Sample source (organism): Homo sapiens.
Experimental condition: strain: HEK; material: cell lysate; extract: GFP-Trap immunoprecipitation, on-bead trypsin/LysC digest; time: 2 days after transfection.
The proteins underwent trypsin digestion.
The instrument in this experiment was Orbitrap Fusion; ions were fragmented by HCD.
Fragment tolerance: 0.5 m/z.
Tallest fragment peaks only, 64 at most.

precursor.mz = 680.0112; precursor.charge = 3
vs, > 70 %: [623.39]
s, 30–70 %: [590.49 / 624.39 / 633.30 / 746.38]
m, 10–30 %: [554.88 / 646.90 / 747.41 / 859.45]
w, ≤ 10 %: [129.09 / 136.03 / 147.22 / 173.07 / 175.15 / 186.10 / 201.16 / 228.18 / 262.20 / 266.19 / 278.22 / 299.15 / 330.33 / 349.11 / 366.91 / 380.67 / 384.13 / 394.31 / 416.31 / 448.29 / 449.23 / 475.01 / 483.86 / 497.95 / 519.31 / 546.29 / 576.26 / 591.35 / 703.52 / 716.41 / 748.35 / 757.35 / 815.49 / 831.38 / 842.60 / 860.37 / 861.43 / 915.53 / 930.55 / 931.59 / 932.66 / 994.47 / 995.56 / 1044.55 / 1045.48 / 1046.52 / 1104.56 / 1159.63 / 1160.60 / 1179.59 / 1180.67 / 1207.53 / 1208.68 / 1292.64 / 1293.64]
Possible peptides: {"KAGHHQTAYNALLNAGESR": "99%"}
PTMs: none
Theoretical neutral mass: 2037.0140 Da
Precursor mass error: -1.1 ppm
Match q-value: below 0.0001
Precursor neutral mass: 2037.012 Da
Order not shown by the fragments: K1-G3, H5-A8, G16-E17
Ions assigned: {"129.09": "b3++", "136.03": "immonium Y", "175.15": "y1", "262.20": "y2", "394.31": "b4", "416.31": "b8++", "448.29": "y4", "449.23": "y4 isotope", "497.95": "b9++", "519.31": "y5", "554.88": "b10++", "590.49": "b11++", "633.30": "y6", "646.90": "b12++", "703.52": "b13++", "746.38": "y7", "747.41": "y7 isotope", "831.38": "b8", "859.45": "y8", "860.37": "y8 isotope", "930.55": "y9", "931.59": "y9 isotope", "994.47": "b9", "995.56": "b9 isotope", "1044.55": "y10", "1045.48": "y10 isotope", "1179.59": "b11", "1207.53": "y11", "1208.68": "y11 isotope"}